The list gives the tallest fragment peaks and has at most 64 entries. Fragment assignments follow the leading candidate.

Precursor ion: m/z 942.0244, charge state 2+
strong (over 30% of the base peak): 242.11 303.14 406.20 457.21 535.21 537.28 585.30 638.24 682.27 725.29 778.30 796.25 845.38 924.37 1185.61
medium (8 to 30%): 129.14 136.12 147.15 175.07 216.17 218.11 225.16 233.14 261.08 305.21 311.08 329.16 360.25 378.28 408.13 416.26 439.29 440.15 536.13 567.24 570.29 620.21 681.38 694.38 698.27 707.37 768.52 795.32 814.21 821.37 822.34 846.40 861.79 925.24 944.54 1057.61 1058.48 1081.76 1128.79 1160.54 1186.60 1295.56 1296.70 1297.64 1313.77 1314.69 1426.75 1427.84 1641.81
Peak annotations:
| m/z | ion |
|---|---|
| 129.14 | y1-H2O |
| 147.15 | y1 |
| 225.16 | b2-NH3 |
| 242.11 | b2 |
| 311.08 | b3-H2O |
| 329.16 | b3 |
| 360.25 | y3 |
| 439.29 | b4-H2O or y4-H2O |
| 440.15 | b4-NH3 |
| 457.21 | y4 or b4 |
| 567.24 | y5-H2O |
| 570.29 | b5 |
| 585.30 | y5 |
| 681.38 | b6-NH3 |
| 698.27 | b6 |
| 778.30 | y14²⁺ |
| 821.37 | y15²⁺ |
| 845.38 | y7 |
| 846.40 | y7 isotope |
| 944.54 | y8 |
| 1057.61 | y9 |
| 1058.48 | y9 isotope |
| 1185.61 | y11 |
| 1186.60 | y11 isotope |
| 1296.70 | y12-NH3 |
| 1297.64 | y12-NH3 isotope |
| 1313.77 | y12 |
| 1314.69 | y12 isotope |
| 1426.75 | y13 or b13 |
| 1641.81 | y15 |
Hits:
- LQSQLQGAIVMEKPNVK | 99%
Modifications: none
Formula: C82H143N23O25S
Calculated monoisotopic mass: 1882.0346 Da
Error: -0.2 ppm
Order not fixed by the main ion series: L1-Q2, Q4-L5, G7-A8, M11-E12, K13-P14, N15-V16

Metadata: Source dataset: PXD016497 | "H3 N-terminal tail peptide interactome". The sample was obtained from Xenopus laevis. Recorded for this sample: material: egg extract; extract: biotinylated H3.3 N-terminal tail peptide pull-down, streptavidin beads. The protein sample was treated with trypsin for digestion. The fragmentation method was HCD, and the measurements were made on Orbitrap Fusion. The fragment scans are low resolution (about ±0.5 m/z).